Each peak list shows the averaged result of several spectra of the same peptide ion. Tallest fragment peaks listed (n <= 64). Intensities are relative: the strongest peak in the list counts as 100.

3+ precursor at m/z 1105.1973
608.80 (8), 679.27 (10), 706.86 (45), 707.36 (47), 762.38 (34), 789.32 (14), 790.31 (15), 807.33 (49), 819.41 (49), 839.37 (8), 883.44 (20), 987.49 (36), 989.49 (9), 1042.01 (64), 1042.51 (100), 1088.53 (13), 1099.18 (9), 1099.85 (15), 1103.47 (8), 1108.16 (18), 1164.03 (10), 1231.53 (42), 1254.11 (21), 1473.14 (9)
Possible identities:
  SWNSGFGAPQAQPGYGAPQPVQTPQPQFGASR: very likely, 90%
Theoretical neutral mass: 3312.5701 Da; Explained intensity: 90%; Bonds covered: 11 of 31
Peak assignments: y11 2+ = 608.80; b6 = 679.27; y13 2+ = 706.86; y13 2+ M+1 = 707.36; y7 = 762.38; b8-H2O = 789.32; b8-NH3 = 790.31; b8 = 807.33; y15 2+ = 819.41; y17 2+ = 883.44; y9 = 987.49; y20 2+ = 1042.01; y20 2+ M+1 = 1042.51; y10 = 1088.53; p-H2O 3+ = 1099.18; b11 = 1103.47; b12 = 1231.53; y24 2+ = 1254.11

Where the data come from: Origin (species): Zea mays. Dissociation method: CID.